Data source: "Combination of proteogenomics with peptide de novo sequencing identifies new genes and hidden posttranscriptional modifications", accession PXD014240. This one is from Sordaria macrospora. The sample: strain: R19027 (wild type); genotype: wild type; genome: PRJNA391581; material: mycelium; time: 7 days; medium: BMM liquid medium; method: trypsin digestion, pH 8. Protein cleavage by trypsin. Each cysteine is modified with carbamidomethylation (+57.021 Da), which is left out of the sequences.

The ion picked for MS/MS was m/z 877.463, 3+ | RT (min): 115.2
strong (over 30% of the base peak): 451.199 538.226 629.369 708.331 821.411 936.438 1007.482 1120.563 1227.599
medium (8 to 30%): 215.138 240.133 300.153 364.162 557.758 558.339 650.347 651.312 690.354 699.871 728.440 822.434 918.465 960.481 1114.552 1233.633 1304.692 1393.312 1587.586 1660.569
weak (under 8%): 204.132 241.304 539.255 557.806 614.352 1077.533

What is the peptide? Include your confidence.
  ELSEKDGAVGQLVALIADLGLSSCGK, probability 99%

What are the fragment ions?
y(2) (204.13); a(2) (215.14); int(IAD) (300.15); y(3) (364.16); y(4) (451.20); y(5) (538.23); b(11) 2+ (557.76); y(6) (651.31); b(14)-H2O 2+ (690.35); y(7) (708.33); y(8) (821.41); y(9) (936.44); y(10) (1007.48); b(11) (1114.55); y(11) (1120.56); b(12) (1227.60); y(12) (1233.63); y(13) (1304.69)

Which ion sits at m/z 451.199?
m/z 451.199 is identified as y(4), representing the last 4 residues (SCGK), charge 1+.

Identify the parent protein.
DUF1760-domain-containing protein (SMACR_06706, A0A8S8ZS71), residues 273 to 298.